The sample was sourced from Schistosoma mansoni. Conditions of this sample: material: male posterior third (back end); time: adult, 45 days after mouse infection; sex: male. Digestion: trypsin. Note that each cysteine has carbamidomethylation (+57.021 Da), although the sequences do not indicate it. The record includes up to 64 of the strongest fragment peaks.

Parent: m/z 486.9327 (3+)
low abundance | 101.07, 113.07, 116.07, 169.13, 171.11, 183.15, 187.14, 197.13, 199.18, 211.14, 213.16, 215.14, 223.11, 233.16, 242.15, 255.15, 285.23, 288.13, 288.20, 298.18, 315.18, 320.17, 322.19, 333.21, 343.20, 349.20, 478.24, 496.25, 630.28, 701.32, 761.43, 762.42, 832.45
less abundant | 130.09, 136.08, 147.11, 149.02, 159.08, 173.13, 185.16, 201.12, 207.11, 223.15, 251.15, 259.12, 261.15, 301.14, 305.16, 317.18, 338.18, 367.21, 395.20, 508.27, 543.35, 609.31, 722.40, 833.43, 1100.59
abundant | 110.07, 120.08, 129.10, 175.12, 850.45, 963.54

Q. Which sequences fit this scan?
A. TGSLHIQLTWFR
Confidence: secure

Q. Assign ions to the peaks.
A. {"101.07": "immonium Q", "110.07": "immonium H", "120.08": "immonium F", "159.08": "b2", "173.13": "internal-SL-CO", "175.12": "y1", "187.14": "internal-LT-CO", "197.13": "internal-LT-H2O", "201.12": "internal-SL", "215.14": "internal-LT", "223.15": "internal-LH-CO", "242.15": "internal-IQ", "251.15": "internal-LH", "288.13": "internal-TW", "305.16": "y4^2", "320.17": "internal-SLH-H2O", "322.19": "y2", "338.18": "internal-SLH", "395.20": "internal-GSLH", "478.24": "b5-H2O", "496.25": "b5", "508.27": "y3", "609.31": "y4", "722.40": "y5", "832.45": "y6-H2O", "833.43": "y6-NH3", "850.45": "y6", "963.54": "y7", "1100.59": "y8"}

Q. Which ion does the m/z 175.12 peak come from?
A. It is y1 at m/z 175.12: the last residue (R), charge 1+.

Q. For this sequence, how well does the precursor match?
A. The calculated m/z comes out at 486.9333, for an error of -1.1 ppm.